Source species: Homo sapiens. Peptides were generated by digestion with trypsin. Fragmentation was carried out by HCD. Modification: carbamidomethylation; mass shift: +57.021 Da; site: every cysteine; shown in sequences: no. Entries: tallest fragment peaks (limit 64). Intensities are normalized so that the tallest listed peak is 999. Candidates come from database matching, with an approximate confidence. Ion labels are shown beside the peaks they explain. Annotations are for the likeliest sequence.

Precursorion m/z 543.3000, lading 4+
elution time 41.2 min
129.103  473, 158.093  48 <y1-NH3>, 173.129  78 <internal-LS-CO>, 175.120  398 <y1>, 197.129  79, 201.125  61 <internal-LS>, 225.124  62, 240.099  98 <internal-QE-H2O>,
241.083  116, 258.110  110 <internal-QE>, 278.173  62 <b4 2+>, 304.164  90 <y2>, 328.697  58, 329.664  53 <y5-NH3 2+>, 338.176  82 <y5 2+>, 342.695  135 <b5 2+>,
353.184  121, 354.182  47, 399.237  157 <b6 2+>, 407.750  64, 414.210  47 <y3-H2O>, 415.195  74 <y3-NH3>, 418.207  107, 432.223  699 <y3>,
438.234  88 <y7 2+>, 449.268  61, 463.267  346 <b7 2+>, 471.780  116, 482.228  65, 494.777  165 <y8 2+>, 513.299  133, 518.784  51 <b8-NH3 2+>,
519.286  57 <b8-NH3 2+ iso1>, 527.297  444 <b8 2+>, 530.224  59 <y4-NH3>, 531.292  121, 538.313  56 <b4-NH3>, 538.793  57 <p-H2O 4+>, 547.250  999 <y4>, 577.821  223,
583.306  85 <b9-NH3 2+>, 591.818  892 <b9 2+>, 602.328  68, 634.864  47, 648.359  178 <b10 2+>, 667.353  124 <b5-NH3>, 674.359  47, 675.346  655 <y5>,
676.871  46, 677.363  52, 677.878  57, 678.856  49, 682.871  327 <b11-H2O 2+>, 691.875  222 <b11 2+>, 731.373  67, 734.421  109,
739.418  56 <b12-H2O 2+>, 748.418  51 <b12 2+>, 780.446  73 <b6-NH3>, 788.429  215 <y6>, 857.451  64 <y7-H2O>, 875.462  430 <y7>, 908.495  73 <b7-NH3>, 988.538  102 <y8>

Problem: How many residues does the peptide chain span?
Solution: 17 residues long.

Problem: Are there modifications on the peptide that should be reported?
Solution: Negative.

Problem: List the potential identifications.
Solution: RRLEELQQELSLKDQER
Estimated probability: 90%
Other possibilities: none in contention

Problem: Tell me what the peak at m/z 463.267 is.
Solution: The peak at m/z 463.267 is b7 2+: the first 7 residues (RRLEELQ), charge 2+.

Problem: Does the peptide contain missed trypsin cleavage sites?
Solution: 3; cleavage was missed after R1, R2 and K13.